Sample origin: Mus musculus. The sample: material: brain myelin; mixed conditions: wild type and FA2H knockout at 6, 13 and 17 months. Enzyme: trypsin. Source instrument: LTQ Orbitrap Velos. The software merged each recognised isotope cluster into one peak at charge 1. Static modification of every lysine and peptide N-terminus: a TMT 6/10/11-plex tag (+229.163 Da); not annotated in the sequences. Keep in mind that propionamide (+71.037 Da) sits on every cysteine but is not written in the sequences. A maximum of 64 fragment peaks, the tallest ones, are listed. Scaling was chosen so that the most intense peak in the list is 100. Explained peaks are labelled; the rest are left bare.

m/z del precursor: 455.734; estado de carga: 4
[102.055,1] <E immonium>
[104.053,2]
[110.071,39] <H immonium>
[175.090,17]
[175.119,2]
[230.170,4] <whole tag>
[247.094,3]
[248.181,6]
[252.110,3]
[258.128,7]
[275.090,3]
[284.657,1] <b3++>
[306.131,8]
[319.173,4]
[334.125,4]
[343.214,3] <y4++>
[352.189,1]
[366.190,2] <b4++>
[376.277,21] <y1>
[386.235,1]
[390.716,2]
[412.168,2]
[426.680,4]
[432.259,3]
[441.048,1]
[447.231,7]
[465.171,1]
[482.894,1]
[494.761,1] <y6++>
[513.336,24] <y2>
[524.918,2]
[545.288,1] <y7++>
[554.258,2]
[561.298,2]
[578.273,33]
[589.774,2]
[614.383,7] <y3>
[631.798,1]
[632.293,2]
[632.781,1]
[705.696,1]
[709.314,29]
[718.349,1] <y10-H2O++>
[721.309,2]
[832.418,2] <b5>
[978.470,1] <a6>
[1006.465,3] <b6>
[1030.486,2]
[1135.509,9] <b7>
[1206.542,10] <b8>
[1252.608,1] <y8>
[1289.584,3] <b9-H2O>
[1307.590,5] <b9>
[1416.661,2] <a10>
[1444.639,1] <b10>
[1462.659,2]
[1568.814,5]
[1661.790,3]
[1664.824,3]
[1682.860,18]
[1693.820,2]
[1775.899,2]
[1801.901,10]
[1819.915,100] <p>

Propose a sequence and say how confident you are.
HNSYTCEATHK
Est. probability: 0.99